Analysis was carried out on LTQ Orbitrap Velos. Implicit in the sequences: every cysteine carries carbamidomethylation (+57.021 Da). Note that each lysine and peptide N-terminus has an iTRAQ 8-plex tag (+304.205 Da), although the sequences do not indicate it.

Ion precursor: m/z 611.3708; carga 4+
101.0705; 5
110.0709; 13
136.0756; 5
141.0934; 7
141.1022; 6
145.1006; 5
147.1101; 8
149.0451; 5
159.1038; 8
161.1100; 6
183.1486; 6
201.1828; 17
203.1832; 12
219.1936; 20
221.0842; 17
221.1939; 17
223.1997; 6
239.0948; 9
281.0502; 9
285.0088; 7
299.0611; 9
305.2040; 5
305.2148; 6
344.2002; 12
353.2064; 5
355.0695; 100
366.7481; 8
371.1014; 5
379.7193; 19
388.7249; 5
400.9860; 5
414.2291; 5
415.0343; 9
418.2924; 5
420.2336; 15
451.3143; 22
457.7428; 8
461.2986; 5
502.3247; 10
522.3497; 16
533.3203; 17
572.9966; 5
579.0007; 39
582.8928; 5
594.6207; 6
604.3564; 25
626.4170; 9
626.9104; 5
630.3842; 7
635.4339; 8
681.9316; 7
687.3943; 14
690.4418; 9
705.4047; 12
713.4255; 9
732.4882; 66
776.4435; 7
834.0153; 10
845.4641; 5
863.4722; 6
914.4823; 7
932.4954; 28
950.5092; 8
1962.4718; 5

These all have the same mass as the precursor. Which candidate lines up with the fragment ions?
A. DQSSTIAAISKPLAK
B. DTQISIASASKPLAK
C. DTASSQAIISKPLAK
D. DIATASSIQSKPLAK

The answer is D. How many b and y ions match? 8 for A, 8 for B, 8 for C and 16 for D.

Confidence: very strong
Assigned peaks:
- y1, 451.3143
- y2, 522.3497
- y3, 635.4339
- y4, 732.4882
- y4²⁺, 366.7481
- y5²⁺, 582.8928
- y6²⁺, 626.4170
- y7²⁺, 690.4418
- y10²⁺, 834.0153
- b1, 420.2336
- b2, 533.3203
- b3, 604.3564
- b4, 705.4047
- b5, 776.4435
- b6, 863.4722
- b7, 950.5092
- y7-NH3²⁺, 681.9316
- b4-H2O, 687.3943
- b6-H2O, 845.4641
- b7-H2O, 932.4954
- Q immonium, 101.0705
- tag ion, 305.2148
- y6²⁺ isotope, 626.9104